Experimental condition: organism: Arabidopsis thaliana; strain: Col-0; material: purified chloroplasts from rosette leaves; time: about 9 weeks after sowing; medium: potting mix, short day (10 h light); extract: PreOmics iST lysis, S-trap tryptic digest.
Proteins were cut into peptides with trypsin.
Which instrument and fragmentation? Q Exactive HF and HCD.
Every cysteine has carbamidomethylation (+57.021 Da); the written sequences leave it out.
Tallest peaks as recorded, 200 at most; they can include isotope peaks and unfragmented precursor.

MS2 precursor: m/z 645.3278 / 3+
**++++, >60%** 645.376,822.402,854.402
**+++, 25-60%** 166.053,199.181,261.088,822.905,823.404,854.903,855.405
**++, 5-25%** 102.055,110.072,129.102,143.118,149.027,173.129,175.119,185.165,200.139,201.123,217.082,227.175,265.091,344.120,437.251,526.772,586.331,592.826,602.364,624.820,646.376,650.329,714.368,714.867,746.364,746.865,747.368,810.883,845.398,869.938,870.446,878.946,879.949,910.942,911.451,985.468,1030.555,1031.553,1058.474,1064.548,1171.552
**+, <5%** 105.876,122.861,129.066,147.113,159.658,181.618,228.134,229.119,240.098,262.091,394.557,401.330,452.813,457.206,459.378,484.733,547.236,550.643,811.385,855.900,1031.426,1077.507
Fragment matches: immonium E = 102.055 | y1 = 175.119 | a2 = 199.181 | b2 = 227.175 | internal GAV = 228.134 | y6-CH4SO = 586.331 | y11-CH4SO^2+ = 592.826 | y11^2+ = 624.820 | y6 = 650.329 | y14-CH4SO^2+ = 714.368 | y14-CH4SO^2+ M+1 = 714.867 | y14^2+ = 746.364 | y14^2+ M+1 = 746.865 | y14^2+ M+2 = 747.368 | y15^2+ = 810.883 | y15^2+ M+1 = 811.385 | y16-CH4SO^2+ = 822.402 | y16-CH4SO^2+ M+1 = 822.905 | y16-CH4SO^2+ M+2 = 823.404 | y16-H2O^2+ = 845.398 | y16^2+ = 854.402 | y16^2+ M+1 = 854.903 | y16^2+ M+2 = 855.405 | y16^2+ M+3 = 855.900 | y17-CH4SO^2+ = 878.946 | y17^2+ = 910.942 | y17^2+ M+1 = 911.451 | b11 = 1171.552
Assignment: ILSEGADRAEELGAVTM(ox)R
Match confidence: highly likely
Other contenders: none
Elemental formula: C79H136N24O30S
Calculated monoisotopic mass: 1932.9575 Da
Error: +2.1 ppm
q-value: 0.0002
Order not shown by the fragments: G5-D7, R8-E11, G13-M17